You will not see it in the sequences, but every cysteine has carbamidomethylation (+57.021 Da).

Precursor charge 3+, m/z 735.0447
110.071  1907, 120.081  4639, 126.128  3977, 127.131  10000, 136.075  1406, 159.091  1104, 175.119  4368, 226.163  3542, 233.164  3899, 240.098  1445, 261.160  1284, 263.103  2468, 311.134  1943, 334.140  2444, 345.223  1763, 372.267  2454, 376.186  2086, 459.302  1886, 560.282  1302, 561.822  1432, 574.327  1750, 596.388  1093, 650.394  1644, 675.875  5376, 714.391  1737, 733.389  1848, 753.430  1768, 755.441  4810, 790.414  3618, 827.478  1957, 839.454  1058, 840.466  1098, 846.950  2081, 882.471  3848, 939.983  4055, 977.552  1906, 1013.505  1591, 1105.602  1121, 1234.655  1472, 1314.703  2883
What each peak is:
| m/z | ion |
|---|---|
| 175.119 | y1 +R |
| 345.223 | y3 +AV |
| 755.441 | y7 |
| 261.160 | b2 +IF |
| 376.186 | b3 +D |
| 233.164 | a2 |
| 334.140 | int FDA |
| 120.081 | Imm-F |
Call: IFDALNDVEQM(+15.99)RPAIEAVR - good, 90%
Mods: oxidation on M11 | Monoisotopic mass: 2202.1103 Da | Precursor mass error: +0.9 ppm | Explained intensity: 25% | Backbone bonds with an ion: 5 of 18 | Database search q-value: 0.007 | Source protein: Pyruvate carboxylase (KCV87_26065, A0AA45R2K7) | Protein positions: 638-656

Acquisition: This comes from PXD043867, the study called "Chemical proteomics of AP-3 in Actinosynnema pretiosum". Sample source (organism): Actinosynnema pretiosum. The study asks which proteins of the ansamitocin P-3 (AP-3) producer Actinosynnema pretiosum bind its own product. Cell lysates were photo-crosslinked with an AP-3-derived diazirine-alkyne probe (QG-YNE) or a control probe lacking AP-3 (dead-YNE), enriched on streptavidin, and compared by TMT 2-plex in three assays with different UV exposure times. Sample conditions: strain: ATCC 31280; material: mycelium cell lysate; genotype: wild type; extract: photoaffinity probe pull-down, streptavidin enrichment; tmt mix: dead-YNE control probe (126) and QG-YNE AP-3 probe (127). Enzyme used for proteolysis: trypsin. The measurements used Orbitrap Fusion Lumos as the mass spectrometer and HCD for fragmentation.